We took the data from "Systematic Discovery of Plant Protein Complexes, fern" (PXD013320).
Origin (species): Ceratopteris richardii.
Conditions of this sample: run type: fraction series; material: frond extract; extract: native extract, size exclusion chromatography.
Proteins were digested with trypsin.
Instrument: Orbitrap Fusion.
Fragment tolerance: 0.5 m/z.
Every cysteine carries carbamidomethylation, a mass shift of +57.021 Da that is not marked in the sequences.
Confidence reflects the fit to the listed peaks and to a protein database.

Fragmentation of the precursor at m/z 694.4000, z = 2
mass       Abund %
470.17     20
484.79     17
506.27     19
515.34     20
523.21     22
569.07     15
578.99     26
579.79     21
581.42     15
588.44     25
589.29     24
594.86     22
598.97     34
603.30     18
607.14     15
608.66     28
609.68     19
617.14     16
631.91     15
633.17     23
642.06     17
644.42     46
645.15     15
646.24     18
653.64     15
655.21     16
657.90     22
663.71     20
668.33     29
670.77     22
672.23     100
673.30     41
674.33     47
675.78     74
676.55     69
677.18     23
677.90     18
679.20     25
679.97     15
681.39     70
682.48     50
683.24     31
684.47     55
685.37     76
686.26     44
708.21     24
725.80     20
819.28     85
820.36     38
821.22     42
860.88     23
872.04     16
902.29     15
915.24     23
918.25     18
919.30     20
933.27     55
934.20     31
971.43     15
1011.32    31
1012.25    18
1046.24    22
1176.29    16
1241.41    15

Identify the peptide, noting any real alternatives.
VLEINPDHPIIK (very high)

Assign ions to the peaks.
470.17 = y4, 588.44 = y10++, 645.15 = y11++, 685.37 = precursor-H2O++, 819.28 = y7, 820.36 = y7 iso1, 933.27 = y8, 934.20 = y8 iso1

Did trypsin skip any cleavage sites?
No missed sites.